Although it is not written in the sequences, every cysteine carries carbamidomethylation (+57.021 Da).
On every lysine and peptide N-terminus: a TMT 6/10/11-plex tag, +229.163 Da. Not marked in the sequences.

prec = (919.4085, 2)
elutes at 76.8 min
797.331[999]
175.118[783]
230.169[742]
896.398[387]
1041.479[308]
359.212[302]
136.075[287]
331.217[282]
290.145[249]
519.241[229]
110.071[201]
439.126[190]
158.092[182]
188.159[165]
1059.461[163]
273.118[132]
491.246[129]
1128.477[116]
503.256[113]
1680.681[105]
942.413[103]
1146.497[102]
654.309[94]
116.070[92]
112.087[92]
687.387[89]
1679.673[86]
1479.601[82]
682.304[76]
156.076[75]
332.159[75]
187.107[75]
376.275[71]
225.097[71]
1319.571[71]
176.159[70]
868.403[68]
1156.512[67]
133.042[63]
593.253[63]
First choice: ECYDVYSVSSEDR
Reliability: 99%
Modifications: only the fixed ones; Molecular formula: C74[13C]4H117N18[15N]O30S; Monoisotopic mass: 1836.8039 Da; Cleavages seen: 10 of 12; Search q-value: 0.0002; Measured neutral mass: 1836.802 Da; Order not shown by the fragments: S9-E11
What each peak is: b4 = 797.331 | y1 = 175.118 | tag ion = 230.169 | b5 = 896.398 | y9 = 1041.479 | b1 = 359.212 | Imm-Y = 136.075 | a1 = 331.217 | y2 = 290.145 | b2 = 519.241 | int. CYD = 439.126 | y1-NH3 = 158.092 | b6 = 1059.461 | y2-NH3 = 273.118 | a2 = 491.246 | b7-H2O = 1128.477 | y8 = 942.413 | b7 = 1146.497 | a3 = 654.309 | Imm-R-NH3 = 112.087 | y12 = 1479.601 | b3 = 682.304 | int. SV = 187.107 | y11 = 1319.571 | a5 = 868.403 | y10 = 1156.512 | Imm-C(cam) = 133.042 | y5 = 593.253

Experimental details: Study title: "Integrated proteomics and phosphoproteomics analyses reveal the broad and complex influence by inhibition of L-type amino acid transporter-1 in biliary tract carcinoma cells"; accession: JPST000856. Source organism: Homo sapiens. The sample: strain: KKU-100; material: biliary tract cancer cells; extract: whole proteome. Proteins were cut into peptides with trypsin. MS/MS acquired on Q Exactive.